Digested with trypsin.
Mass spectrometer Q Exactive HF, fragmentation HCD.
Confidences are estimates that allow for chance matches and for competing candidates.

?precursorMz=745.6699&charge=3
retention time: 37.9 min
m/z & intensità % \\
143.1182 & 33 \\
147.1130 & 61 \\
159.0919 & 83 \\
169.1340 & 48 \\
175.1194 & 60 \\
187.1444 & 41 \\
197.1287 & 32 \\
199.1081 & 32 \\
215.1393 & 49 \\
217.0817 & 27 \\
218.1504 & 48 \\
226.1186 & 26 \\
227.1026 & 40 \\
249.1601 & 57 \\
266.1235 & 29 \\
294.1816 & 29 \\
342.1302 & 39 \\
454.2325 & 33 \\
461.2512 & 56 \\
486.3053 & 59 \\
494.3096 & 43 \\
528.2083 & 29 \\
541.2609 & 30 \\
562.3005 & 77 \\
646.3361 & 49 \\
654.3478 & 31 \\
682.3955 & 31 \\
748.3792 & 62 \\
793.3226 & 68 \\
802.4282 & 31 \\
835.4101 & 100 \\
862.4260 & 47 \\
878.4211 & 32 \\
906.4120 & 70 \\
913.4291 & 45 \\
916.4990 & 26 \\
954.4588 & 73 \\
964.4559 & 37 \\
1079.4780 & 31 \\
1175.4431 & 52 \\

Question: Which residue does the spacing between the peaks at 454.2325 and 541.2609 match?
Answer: The gap equals 87.0284 and corresponds to serine (S), which has a residue mass of 87.0320.

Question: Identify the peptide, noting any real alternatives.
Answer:
1. [-17.0265]-QVKDSLSGDENDESWTGWAK (confidence 99%)

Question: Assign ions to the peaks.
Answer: 147.11 -> y1, 159.09 -> imm. W, 218.15 -> y2, 454.23 -> b4, 461.25 -> y4, 541.26 -> b5, 562.30 -> y5, 654.35 -> b6, 748.38 -> y6, 835.41 -> y7, 913.43 -> b9, 964.46 -> y8, 1079.48 -> y9

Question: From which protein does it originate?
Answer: Late embryogenesis abundant protein (LEA) family protein (At3g17520, F4J573), residues 140 to 159 (other genes whose proteins hold it: 5).

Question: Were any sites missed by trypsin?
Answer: After K3; 1 in total.